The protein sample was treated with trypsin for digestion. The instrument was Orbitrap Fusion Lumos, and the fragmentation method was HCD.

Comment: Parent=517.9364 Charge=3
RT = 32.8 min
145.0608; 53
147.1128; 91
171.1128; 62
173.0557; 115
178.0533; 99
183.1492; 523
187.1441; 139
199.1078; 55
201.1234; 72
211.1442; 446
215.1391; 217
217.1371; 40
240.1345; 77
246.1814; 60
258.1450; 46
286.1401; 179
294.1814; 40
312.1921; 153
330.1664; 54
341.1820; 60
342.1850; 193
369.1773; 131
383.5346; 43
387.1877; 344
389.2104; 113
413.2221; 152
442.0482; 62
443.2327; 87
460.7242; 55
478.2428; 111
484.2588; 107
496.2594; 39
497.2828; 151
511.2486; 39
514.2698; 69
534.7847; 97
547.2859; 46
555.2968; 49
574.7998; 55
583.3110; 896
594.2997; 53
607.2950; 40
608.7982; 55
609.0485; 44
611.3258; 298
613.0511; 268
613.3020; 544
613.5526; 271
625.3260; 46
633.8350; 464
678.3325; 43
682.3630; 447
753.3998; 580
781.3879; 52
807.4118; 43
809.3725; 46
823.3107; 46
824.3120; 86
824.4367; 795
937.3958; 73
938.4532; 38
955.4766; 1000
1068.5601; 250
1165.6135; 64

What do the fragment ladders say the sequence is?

Precursor neutral mass is 1550.787 Da (m/z 517.9364, charge state 3+).

y ions read from the C-terminal end; the starting point is water plus a proton (19.018):
y1 147.1128: +128.0950 = K
y2 246.1814: +99.0686 = V
y? 497.2828: +251.1014 = maybe H + N; order not shown
y? 611.3258: +114.0430 = N
y? 682.3630: +71.0372 = A
y? 753.3998: +71.0368 = A
y? 824.4367: +71.0369 = A
y? 955.4766: +131.0399 = M
y? 1068.5601: +113.0835 = L/I
y? 1165.6135: +97.0534 = P
Whole peptide (MH+) minus the last y ion: 386.18 = an unread stretch

Reading the b ions from the N-terminus, with a proton (1.007) as the start:
b2 173.0557: +172.0484 = maybe D + G; order not shown
b3 286.1401: +113.0844 = L/I
b4 387.1877: +101.0476 = T

Partial sequence: (172.0484 Da)LTPLMAAAN(251.1014 Da)VK. L = Leu or Ile.

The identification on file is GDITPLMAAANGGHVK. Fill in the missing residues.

172.0484 Da is GD, whose residues add up to 172.048.
251.1014 Da is GGH, whose residues add up to 251.102.
The whole peptide comes to 1550.788 Da, against 1550.787 measured.

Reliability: confident
Fragment assignments: 145.06 [a2] | 147.11 [y1] | 171.11 [int TP-CO] | 173.06 [b2] | 183.15 [int PL-CO] | 187.14 [int IT-CO] | 199.11 [int TP] | 211.14 [int PL] | 215.14 [int IT] | 246.18 [y2] | 258.15 [a3] | 286.14 [b3] | 294.18 [int ITP-H2O] | 312.19 [int ITP] | 330.17 [int DIT] | 342.19 [int PLM] | 369.18 [b4-H2O] | 387.19 [b4] | 413.22 [int PLMA] | 443.23 [int TPLM] | 478.24 [y10++] | 484.26 [int PLMAA] | 497.28 [y5] | 534.78 [y11++] | 555.30 [int PLMAAA] | 574.80 [y12-NH3++] | 583.31 [y12++] | 594.30 [y6-NH3] | 611.33 [y6] | 625.33 [y13-NH3++] | 633.84 [y13++] | 682.36 [y7] | 753.40 [y8] | 781.39 [b8-H2O] | 807.41 [y9-NH3] | 824.44 [y9] | 938.45 [y10-NH3] | 955.48 [y10] | 1068.56 [y11] | 1165.61 [y12]